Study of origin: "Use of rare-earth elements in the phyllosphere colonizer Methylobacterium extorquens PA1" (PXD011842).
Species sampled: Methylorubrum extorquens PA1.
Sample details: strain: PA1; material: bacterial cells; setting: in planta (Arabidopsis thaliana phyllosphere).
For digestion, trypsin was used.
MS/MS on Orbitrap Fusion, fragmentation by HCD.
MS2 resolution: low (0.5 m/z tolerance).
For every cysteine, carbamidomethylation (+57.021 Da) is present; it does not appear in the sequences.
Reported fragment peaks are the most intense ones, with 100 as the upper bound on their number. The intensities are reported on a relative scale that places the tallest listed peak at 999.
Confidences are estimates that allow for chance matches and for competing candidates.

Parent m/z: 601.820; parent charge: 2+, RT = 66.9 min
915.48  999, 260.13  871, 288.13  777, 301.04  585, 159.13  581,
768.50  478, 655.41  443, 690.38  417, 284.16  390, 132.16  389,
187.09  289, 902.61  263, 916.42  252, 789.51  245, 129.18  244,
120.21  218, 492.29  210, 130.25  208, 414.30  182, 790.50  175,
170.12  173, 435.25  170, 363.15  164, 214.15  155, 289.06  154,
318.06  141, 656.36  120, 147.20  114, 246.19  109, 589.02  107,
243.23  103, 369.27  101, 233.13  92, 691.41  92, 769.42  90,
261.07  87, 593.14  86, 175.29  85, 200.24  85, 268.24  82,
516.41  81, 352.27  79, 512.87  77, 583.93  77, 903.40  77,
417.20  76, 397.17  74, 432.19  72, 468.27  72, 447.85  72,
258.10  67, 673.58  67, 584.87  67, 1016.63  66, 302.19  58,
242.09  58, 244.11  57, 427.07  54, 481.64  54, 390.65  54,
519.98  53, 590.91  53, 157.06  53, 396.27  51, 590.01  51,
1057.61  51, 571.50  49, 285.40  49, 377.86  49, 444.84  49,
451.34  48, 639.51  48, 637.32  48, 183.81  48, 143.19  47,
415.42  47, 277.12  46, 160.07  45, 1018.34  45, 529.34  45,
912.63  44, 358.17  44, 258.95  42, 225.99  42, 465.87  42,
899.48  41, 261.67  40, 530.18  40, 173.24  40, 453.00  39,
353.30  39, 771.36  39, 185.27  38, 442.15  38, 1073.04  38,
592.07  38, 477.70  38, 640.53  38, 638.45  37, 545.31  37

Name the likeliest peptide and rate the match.
WNIVSNGWVK - 99%

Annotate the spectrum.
{"129.18": "y1-H2O+", "147.20": "y1+", "246.19": "y2+", "284.16": "b2-NH3+", "301.04": "b2+", "396.27": "b3-H2O+", "397.17": "b3-NH3+", "414.30": "b3+", "415.42": "b3+ isotope", "593.14": "precursor-H2O++", "690.38": "y6+", "691.41": "y6+ isotope", "771.36": "b7+", "789.51": "y7+", "902.61": "y8+", "1016.63": "y9+"}

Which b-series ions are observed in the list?
b2, b3 and b7.

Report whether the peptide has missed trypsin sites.
It has none.